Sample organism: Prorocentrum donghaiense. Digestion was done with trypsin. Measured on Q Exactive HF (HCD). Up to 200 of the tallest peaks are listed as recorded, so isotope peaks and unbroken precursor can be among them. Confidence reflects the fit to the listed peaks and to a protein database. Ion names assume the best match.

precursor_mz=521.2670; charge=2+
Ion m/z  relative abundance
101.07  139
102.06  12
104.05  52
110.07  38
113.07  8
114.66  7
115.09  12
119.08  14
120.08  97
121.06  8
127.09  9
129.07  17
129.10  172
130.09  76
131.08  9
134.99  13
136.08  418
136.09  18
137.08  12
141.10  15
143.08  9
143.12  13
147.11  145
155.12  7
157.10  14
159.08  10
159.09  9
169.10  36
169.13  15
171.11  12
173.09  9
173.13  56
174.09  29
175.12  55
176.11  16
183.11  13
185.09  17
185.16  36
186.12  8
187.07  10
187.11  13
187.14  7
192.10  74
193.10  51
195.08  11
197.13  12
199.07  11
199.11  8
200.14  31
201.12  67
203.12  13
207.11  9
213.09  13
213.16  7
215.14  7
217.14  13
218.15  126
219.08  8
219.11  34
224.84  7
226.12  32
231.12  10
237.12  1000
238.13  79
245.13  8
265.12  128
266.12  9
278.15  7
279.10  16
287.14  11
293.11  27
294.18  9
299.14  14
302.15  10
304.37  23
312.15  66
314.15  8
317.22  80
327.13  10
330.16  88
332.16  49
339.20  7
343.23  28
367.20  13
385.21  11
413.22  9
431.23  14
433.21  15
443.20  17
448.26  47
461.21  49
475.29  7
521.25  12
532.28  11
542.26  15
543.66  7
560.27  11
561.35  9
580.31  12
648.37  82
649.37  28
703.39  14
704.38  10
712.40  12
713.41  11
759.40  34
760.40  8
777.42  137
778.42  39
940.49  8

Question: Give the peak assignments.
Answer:
mz,ion
147.11,y1 +K
218.15,y2 +A
317.22,y3 +V
448.26,y4 +M
648.37,y6 +SL
777.42,y7 +E
265.12,b2 +TY
129.10,y1-H2O
130.09,y1-NH3
200.14,y2-H2O
201.12,y2-NH3
431.23,y4-NH3
759.40,y7-H2O
237.12,a2
143.12,int VA-CO
171.11,int VA
203.12,int MV-CO
217.14,int LM-CO
231.12,int MV
245.13,int LM
293.11,int YE
312.15,int ESL-H2O
314.15,int SLM-H2O
330.16,int ESL
332.16,int SLM
461.21,int ESLM
102.06,immonium E
104.05,immonium M
136.08,immonium Y
137.08,immonium Y 13C
238.13,a2 13C
266.12,b2 13C
649.37,y6 13C
760.40,y7-H2O 13C
778.42,y7 13C

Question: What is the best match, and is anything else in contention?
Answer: TYESLMVAK (secure, 99%)